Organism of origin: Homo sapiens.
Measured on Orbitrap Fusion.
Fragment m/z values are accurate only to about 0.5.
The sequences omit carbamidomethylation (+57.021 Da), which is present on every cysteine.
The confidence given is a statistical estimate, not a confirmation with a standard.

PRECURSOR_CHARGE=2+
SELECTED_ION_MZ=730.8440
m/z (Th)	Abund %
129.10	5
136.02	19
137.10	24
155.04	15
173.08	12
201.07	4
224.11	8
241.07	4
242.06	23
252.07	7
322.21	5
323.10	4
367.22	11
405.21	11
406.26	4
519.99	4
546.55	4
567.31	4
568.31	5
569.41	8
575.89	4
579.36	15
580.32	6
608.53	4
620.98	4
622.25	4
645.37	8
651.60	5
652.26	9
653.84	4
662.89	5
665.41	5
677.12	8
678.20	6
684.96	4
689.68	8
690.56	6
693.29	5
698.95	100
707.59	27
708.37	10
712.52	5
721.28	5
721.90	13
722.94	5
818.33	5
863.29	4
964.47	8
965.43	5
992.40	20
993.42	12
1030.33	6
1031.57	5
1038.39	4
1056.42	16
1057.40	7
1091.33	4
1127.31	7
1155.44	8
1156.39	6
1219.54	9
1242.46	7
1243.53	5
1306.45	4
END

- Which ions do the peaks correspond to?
  y(1)+ = 155.04, y(2)+ = 242.06, y(3)+ = 405.21, b(2)+ = 201.07, b(3)+ = 367.22, b(5)+ = 579.36, b(6)+ = 693.29, b(9)+ = 1056.42, b(10)+ = 1219.54, b(11)+ = 1306.45, y(1)-H2O+ = 137.10, y(2)-H2O+ = 224.11, y(10)-H2O+ = 1242.46, b(9)-H2O+ = 1038.39, a(2)+ = 173.08, a(6)+ = 665.41, p-H2O++ = 721.90, imm(Y) = 136.02, y(3)+ M+1 = 406.26, b(5)+ M+1 = 580.32, b(9)+ M+1 = 1057.40

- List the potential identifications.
  SIR(+10)PDNM(ox)SEYSK(+8) (very strong)

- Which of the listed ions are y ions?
  y1, y2 and y3.

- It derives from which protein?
  Histone deacetylase 1 (HDAC1, Q13547), residues 78 to 89 (shared; other genes: 1).

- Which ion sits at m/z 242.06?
  m/z 242.06 is assigned as y(2)+, that is, the last 2 residues (SK), charge 1+.